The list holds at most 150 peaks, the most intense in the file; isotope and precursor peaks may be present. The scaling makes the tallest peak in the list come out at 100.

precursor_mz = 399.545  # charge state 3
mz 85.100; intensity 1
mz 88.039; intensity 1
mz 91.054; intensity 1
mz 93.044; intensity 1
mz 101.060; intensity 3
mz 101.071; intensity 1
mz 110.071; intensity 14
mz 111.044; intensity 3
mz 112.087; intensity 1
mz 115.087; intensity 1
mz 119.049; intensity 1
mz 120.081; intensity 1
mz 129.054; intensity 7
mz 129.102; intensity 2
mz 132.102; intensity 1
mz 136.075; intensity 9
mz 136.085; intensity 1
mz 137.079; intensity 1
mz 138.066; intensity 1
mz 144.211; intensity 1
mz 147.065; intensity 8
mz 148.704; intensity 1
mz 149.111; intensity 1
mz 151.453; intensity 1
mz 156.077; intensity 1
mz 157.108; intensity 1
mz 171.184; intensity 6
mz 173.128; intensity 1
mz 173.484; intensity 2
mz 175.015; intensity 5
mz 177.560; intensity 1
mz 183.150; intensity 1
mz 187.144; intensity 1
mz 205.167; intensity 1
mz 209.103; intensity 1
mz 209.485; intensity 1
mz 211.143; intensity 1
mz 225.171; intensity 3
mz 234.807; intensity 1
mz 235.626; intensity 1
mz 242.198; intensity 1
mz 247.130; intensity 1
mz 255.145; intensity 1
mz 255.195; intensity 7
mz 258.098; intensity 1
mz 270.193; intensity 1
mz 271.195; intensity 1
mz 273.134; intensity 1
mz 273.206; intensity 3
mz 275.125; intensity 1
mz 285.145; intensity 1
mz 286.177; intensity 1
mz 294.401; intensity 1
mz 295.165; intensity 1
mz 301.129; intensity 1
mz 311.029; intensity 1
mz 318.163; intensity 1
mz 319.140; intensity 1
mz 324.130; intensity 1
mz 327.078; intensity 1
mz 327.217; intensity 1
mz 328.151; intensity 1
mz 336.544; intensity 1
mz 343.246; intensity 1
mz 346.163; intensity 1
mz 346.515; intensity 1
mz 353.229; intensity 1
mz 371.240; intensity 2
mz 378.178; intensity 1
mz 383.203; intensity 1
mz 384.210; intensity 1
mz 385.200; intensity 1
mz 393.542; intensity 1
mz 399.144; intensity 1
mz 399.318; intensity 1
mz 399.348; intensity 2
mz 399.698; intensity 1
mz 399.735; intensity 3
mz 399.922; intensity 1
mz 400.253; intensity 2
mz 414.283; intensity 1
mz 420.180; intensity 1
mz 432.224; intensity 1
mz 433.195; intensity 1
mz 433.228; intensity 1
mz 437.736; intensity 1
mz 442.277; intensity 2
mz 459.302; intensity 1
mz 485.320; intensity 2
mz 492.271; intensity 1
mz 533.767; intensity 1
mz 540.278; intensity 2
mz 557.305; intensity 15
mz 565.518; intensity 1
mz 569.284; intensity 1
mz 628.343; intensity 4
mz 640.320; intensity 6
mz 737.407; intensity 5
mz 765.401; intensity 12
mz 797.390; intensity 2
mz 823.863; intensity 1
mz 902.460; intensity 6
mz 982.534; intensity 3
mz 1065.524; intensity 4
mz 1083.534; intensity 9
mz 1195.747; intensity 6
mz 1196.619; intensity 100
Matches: {"RLTADAHHYL": 0.99}
Mods: none
Formula: C53H81N17O15
Theoretical neutral mass: 1195.6098 Da
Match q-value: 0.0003
What each peak is: imm(D) 88.04 | imm(H) 110.07 | imm(R-17) 112.09 | y1 132.10 | imm(Y) 136.08 | imm(Y) 13C 137.08 | a2 242.20 | b2 270.19 | b2 13C 271.20 | y4^2 285.15 | internal-LTA 286.18 | y2 295.17 | internal-DAH 324.13 | a3 343.25 | internal-AHH 346.16 | b3-18 353.23 | b3 371.24 | y6^2 378.18 | b7^2 383.20 | parent-18^3 393.54 | a4 414.28 | y3 432.22 | y3 13C 433.23 | b4 442.28 | b5-17 540.28 | b5 557.31 | y4 569.28 | b6 628.34 | y5 640.32 | a7 737.41 | b7 765.40 | b8 902.46 | b9 1065.52 | parent 1196.62

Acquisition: Species of origin: Homo sapiens. Sample conditions: run type: fraction series; strain: SK-N-MC expressing HLA-A*02:01; material: cells; health: Ewing sarcoma; treatment: untreated; extract: HLA class I peptides (bb7.2 immunoprecipitation); fraction: 7. The experiment did not involve protease digestion of the sample. What were the spectra measured on? Orbitrap Fusion.